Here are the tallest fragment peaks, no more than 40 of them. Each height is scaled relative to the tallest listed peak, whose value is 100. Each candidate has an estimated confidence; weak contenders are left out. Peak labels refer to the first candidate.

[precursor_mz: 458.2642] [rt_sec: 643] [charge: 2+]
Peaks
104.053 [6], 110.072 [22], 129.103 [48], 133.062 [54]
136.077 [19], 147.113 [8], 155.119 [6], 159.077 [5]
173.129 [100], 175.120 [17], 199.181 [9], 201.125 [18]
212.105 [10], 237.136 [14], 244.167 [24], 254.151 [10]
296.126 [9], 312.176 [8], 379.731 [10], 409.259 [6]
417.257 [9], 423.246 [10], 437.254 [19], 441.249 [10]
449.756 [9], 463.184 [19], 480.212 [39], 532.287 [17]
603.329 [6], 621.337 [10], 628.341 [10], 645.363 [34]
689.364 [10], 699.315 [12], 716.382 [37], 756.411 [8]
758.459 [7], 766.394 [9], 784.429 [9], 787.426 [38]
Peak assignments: 175.120: y1, 716.382: y6, 787.426: y7, 254.151: b3-NH3, 449.756: prec-NH3 2+
Candidates, best first: {"KAAWGINR": "90%"}
Molecular formula: C41H66N14O10
Precursor error: +5.7 ppm
Explained intensity: 15%
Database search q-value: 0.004
From protein: Uncharacterized protein (DEACI_0070, A0A8S0W1K7)
Protein positions: 229-236
Species: Acididesulfobacillus acetoxydans
Observed mass: 914.514 Da
Residues the ladder does not order: A3-N7

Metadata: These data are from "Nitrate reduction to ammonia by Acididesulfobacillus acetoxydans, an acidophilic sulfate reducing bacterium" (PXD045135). Species of origin: Acididesulfobacillus acetoxydans. Sample details: strain: DSM 29876; material: cells; medium: anoxic basal medium with glycerol and yeast extract; time: mid-exponential phase; treatment: nitrate as electron acceptor (20 mM nitrate). Proteins were digested with trypsin. Data were collected with HCD fragmentation on Orbitrap Exploris 480.